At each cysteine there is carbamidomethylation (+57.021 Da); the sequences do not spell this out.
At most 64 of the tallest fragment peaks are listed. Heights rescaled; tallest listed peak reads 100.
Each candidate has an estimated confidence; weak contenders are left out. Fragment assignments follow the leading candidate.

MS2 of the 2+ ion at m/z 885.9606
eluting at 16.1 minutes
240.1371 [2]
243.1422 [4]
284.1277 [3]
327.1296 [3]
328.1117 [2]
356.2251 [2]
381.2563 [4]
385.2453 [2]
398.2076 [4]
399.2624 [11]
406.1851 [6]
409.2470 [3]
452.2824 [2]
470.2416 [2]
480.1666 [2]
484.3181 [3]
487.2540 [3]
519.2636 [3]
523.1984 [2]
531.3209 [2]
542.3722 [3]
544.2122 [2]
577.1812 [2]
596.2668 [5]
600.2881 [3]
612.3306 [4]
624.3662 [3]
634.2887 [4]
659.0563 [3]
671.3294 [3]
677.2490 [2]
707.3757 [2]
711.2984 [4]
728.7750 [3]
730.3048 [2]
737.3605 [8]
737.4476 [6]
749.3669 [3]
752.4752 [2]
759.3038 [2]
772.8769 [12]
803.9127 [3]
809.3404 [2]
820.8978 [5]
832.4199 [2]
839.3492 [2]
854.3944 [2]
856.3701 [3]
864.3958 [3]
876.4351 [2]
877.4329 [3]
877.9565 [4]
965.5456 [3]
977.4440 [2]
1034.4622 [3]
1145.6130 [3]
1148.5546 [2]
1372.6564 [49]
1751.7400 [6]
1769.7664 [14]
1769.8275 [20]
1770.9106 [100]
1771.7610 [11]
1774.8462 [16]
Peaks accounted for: 1770.9106 -> precursor, 1372.6564 -> y12, 772.8769 -> y14++, 399.2624 -> b4, 737.3605 -> y13++, 406.1851 -> y3, 737.4476 -> b7, 820.8978 -> y15-NH3++, 634.2887 -> y5, 381.2563 -> b4-H2O, 519.2636 -> y4, 877.4329 -> precursor-NH3++, 1034.4622 -> y9, 624.3662 -> b6, 977.4440 -> y8
Proposed peptides:
1. IIATPQLGNTQDIACR (prob. 99%)
Elemental formula: C74H127N23O25S
Precursor mass error: -1.6 ppm
Intensity explained: 54%
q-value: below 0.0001
Source protein: Putative substrate-binding protein of aliphatic sulfonate ABC transporter (Amuc_1297, B2URN6)
Neutral mass: 1769.907 Da
Stretches of unproven order: P5-Q6, N9-Q11, A14-R16

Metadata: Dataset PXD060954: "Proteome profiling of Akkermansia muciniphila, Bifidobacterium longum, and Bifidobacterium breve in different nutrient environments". organism=Akkermansia muciniphila ATCC BAA-835. Sample conditions: strain: ATCC BAA-835; treatment: monoculture; medium: BHI base medium; material: cell pellet; time: 24 h. Protein digestion was performed with trypsin. The experiment used timsTOF Pro as its mass spectrometer.